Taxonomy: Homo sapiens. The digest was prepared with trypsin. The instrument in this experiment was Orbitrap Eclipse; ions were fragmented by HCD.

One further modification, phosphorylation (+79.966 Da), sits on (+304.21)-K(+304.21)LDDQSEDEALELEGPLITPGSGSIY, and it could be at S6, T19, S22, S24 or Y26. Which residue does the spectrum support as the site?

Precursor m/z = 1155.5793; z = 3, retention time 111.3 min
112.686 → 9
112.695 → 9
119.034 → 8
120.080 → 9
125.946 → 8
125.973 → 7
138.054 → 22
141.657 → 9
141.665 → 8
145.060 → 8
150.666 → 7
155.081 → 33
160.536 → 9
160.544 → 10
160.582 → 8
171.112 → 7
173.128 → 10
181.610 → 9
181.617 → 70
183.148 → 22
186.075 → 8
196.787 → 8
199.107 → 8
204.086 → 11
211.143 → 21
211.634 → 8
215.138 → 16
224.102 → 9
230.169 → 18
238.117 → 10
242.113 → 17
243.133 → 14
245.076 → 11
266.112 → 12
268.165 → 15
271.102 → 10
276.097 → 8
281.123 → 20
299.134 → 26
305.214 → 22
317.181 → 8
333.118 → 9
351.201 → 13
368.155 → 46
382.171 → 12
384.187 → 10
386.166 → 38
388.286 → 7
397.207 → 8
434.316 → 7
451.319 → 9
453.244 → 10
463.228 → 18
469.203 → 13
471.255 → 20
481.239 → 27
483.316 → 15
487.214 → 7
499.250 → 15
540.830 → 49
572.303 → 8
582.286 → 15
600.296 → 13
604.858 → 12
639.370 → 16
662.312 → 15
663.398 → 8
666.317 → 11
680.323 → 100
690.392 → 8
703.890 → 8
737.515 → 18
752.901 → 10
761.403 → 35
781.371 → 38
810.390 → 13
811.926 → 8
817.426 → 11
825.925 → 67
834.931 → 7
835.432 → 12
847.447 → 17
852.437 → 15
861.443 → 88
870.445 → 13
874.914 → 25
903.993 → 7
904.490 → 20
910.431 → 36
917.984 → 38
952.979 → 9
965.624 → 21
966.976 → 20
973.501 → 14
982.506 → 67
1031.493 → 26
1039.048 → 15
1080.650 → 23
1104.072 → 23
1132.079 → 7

The site is S6: (+304.21)-K(+304.21)LDDQS(+79.97)EDEALELEGPLITPGSGSIY. Modification at S6 explains y8 at 781.371, b10++ at 910.431 and b12++ at 1031.493; modification at T19 does not. The fragment evidence, y7 at 680.323, y8 at 781.371 and b10++ at 910.431, agrees with S6 but not with S22. S6, not S24, is consistent with y7 at 680.323, y8 at 781.371 and b10++ at 910.431.

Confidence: high
Assignments: 680.323 (y7), 861.443 (b10-H3PO4++), 825.925 (b9-H3PO4++), 982.506 (b12-H3PO4++), 540.830 (b4++), 781.371 (y8), 386.166 (internal PGSGS), 917.984 (b11-H3PO4++), 910.431 (b10++), 761.403 (b8-H3PO4++), 155.081 (internal GP), 1031.493 (b12++), 299.134 (internal PGSG), 874.914 (b9++), 1080.650 (b4), 305.214 (intact tag), 183.148 (internal PL-CO), 211.143 (internal PL), 965.624 (b3), 966.976 (b11++), 737.515 (b1), 242.113 (internal PGS), 639.370 (b6-H3PO4++), 215.138 (internal IT), 1039.048 (b13-H3PO4++), 268.165 (internal GPL), 662.312 (y7-H2O), 483.316 (b3++), 499.250 (internal PGSGSI), 243.133 (internal LE), 810.390 (b8++), 604.858 (b5++), 245.076 (internal ED), 224.102 (internal PGS-H2O), 703.890 (b7-H3PO4++), 145.060 (internal GS), 199.107 (internal TP), 397.207 (internal LEGP), 171.112 (internal TP-CO), 1132.079 (b15-H3PO4++)